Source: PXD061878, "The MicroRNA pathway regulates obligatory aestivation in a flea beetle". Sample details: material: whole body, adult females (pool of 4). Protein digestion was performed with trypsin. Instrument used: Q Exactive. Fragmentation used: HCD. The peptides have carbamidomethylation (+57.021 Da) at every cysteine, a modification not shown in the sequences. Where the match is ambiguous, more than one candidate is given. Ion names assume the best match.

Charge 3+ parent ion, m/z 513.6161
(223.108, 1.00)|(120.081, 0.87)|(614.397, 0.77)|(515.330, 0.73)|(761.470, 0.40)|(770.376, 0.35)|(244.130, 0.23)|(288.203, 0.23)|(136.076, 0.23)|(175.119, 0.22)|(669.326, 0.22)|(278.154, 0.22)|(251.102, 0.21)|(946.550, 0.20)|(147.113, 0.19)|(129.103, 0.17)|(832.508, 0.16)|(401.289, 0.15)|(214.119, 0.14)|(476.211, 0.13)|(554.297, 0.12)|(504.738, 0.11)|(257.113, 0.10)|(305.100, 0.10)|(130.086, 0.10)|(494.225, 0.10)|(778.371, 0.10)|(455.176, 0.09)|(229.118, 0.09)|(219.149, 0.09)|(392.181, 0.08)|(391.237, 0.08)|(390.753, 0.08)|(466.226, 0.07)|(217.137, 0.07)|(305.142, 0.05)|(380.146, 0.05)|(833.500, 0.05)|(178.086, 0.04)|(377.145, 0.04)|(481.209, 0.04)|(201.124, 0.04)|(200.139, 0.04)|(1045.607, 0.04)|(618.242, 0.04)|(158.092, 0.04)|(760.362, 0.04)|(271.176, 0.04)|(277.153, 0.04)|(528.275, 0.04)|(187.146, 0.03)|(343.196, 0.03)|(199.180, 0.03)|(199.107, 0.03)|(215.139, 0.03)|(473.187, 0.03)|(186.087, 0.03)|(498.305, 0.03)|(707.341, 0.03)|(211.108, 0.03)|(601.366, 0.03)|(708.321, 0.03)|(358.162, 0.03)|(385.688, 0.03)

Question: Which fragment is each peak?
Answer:
Imm-F: 120.081
Imm-Y: 136.076
y1-NH3: 158.092
y1: 175.119
int(NA): 186.087
int(VN): 214.119
a2: 223.108
int(SGV): 244.130
b2: 251.102
y2-NH3: 271.176
y2: 288.203
int(SGVV): 343.196
b4-H2O: 377.145
y3: 401.289
a5: 466.226
b5-H2O: 476.211
b5: 494.225
y4-NH3: 498.305
y4: 515.330
y11^2: 601.366
y5: 614.397
b7: 707.341
b8-H2O: 760.362
y6: 761.470
b8: 778.371
y7: 832.508
y8: 946.550
y9: 1045.607

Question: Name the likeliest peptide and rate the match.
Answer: SYSGVVNAFVNILR (99%)